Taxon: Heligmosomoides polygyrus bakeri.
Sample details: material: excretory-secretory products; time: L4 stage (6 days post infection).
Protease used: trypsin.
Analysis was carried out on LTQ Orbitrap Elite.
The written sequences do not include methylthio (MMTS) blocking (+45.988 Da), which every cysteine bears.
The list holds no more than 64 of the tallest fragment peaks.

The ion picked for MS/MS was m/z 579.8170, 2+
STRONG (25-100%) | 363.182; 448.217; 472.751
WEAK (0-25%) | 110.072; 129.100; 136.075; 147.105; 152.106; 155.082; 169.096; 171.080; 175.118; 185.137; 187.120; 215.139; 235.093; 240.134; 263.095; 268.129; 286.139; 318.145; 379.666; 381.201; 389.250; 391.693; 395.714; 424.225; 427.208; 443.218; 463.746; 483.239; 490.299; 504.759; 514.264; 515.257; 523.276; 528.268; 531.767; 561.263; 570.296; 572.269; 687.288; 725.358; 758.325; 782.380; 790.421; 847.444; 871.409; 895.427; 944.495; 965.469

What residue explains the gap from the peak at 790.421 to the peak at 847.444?
Taking the difference yields 57.023, in agreement with glycine (G), residue mass 57.021.

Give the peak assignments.
y1 +R at 175.118 | y3 +TL at 389.250 | y4 +T at 490.299 | y6 +YH at 790.421 | y6++ at 395.714 | y7 +G at 847.444 | y7++ at 424.225 | y8 +P at 944.495 | y8++ at 472.751 | y9++ +T at 523.276 | b2 +LT at 215.139 | y8-H2O++ at 463.746 | b5-H2O at 514.264 | internal PG at 155.082 | internal PGY at 318.145 | immonium H at 110.072 | immonium Y at 136.075

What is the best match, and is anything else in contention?
LTPGYHTTLR
Assignment confidence: 99%

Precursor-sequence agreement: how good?
The theoretical m/z is 579.8169, which gives an error of +0.1 ppm.

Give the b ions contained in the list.
b2.

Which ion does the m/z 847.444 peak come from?
m/z 847.444 is y7: the last 7 residues (GYHTTLR), charge 1+.

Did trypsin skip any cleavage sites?
Missed sites: 0.